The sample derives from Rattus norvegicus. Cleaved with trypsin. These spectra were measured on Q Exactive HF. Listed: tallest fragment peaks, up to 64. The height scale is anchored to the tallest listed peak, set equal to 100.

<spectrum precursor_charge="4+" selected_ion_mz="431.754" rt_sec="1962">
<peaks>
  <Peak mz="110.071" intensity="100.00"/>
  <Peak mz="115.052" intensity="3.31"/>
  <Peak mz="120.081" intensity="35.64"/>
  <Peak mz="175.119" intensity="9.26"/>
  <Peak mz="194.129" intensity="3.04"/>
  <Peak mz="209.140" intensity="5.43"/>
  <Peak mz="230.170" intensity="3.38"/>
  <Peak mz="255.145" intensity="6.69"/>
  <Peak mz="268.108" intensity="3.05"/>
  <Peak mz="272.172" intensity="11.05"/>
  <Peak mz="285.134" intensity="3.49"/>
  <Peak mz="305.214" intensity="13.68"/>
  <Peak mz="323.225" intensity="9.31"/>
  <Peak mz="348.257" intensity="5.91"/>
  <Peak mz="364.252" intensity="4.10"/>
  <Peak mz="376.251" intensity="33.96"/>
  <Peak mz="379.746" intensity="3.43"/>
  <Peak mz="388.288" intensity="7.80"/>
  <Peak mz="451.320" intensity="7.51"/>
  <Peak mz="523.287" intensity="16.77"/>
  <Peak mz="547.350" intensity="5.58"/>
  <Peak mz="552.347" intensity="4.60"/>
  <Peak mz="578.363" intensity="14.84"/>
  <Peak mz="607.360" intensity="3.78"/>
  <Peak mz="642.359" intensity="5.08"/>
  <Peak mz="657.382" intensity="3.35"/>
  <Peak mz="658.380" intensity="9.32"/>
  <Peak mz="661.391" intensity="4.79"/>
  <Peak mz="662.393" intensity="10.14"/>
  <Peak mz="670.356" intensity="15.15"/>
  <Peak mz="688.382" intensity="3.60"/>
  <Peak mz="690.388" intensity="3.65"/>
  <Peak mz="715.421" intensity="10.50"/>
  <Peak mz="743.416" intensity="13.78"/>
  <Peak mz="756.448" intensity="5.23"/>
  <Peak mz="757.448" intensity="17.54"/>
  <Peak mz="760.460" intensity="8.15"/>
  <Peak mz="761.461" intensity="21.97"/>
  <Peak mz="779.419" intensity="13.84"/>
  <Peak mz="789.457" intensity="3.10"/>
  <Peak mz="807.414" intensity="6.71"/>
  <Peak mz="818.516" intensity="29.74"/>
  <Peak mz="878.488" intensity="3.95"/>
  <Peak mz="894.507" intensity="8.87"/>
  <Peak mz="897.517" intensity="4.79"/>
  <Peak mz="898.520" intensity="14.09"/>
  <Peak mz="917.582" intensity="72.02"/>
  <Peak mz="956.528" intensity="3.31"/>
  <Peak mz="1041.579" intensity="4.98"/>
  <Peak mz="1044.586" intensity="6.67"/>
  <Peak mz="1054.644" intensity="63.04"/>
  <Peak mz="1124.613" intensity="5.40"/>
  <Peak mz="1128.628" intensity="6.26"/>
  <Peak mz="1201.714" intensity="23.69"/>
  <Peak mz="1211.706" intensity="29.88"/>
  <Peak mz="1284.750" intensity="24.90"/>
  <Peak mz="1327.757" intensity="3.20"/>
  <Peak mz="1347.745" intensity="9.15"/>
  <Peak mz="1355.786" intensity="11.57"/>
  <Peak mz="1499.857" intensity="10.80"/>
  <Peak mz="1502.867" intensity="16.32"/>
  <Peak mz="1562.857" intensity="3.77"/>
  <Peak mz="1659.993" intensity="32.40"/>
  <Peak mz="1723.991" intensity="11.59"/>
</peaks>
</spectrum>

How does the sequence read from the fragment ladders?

The uncharged mass of the precursor at m/z 431.754 (4+) is 1722.987 Da.

Series: y; read from: C-terminus; start: water plus a proton (19.018):
y1 175.119: +156.101 = R
y2 272.172: +97.053 = P
y4 818.516: +546.344 = a gap that fits K(+304.21) + N (order open)
y5 917.582: +99.066 = V
y6 1054.644: +137.062 = H
y7 1201.714: +147.070 = F
MH+ exceeds the last y ion by 522.28, corresponding to a gap that fits A + M(+15.99), or M + S, after taking off the terminal +304.21 (order open)

b-ion series, N-terminus onward, starting at 1.007 (a proton):
b1 376.251: +375.244 = A with the terminal +304.21
b2 523.287: +147.036 = M(+15.99)
b3 670.356: +147.069 = F
b4 807.414: +137.058 = H

Putting the steps together: (tmtpro)-AM(ox)FHV<gap 546.344>PR. This is not a full sequence.

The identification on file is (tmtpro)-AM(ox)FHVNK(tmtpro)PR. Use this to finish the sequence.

546.344: NK(tmtpro), 546.345 by calculation
Calculated mass 1722.985 Da; observed 1722.987 Da.

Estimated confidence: firm, 99%
Identified fragments: y1 175.119, y2 272.172, y4 818.516, y5 917.582, y6 1054.644, y7 1201.714, b1 376.251, b2 523.287, b3 670.356, b4 807.414, y2-NH3 255.145, y8-CH4SO 1284.750, b4-CH4SO 743.416, b6-CH4SO 956.528, a1 348.257, a3 642.359, a4 779.419, prec 1723.991, internal-FH 285.134, internal-NK(tmtpro) 547.350, Imm-H 110.071, Imm-F 120.081, intact tag 305.214